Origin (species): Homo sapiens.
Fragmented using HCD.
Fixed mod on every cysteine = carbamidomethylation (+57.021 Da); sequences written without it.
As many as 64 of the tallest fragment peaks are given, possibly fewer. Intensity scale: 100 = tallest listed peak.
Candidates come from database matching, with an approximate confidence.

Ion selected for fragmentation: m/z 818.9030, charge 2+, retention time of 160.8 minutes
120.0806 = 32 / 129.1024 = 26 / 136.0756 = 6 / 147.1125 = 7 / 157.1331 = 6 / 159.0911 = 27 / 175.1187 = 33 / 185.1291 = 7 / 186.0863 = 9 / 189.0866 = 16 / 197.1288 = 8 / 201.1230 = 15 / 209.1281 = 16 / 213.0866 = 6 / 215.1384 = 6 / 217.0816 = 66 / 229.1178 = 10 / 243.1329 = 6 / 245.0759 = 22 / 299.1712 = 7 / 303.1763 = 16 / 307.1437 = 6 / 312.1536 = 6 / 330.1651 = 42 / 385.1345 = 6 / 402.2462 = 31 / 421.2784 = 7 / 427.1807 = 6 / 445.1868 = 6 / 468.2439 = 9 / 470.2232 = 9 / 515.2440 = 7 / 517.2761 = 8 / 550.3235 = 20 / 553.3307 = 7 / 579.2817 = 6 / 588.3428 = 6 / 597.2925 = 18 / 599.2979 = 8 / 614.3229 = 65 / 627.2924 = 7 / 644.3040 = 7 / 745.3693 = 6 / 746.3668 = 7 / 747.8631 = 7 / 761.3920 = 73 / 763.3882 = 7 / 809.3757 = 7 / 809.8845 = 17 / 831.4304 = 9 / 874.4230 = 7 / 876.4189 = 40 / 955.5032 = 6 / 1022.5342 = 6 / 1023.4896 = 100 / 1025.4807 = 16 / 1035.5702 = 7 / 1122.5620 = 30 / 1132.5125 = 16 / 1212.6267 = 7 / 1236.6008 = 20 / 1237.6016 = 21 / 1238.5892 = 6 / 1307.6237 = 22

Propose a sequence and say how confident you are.
SEIANVFDFPDLNR, probability 99%

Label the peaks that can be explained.
120.0806 immonium F
157.1331 internal-IA-CO
175.1187 y1
185.1291 internal-IA
186.0863 internal-AN
189.0866 a2
201.1230 internal-DL-CO
213.0866 internal-PD
215.1384 internal-EI-CO
217.0816 b2
229.1178 internal-DL
243.1329 internal-EI
299.1712 internal-IAN
312.1536 b3-H2O
330.1651 b3
402.2462 y3
515.2440 b5
517.2761 y4
597.2925 b6-NH3
614.3229 b6
761.3920 b7
809.8845 precursor-H2O^2
876.4189 b8
1023.4896 b9
1122.5620 y9
1236.6008 y10
1237.6016 y10 iso1
1307.6237 y11

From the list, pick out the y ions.
y1, y3, y4, y9, y10 and y11.

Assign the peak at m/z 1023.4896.
You are looking at b9 at m/z 1023.4896, which corresponds to the first 9 residues (SEIANVFDF), charge 1+.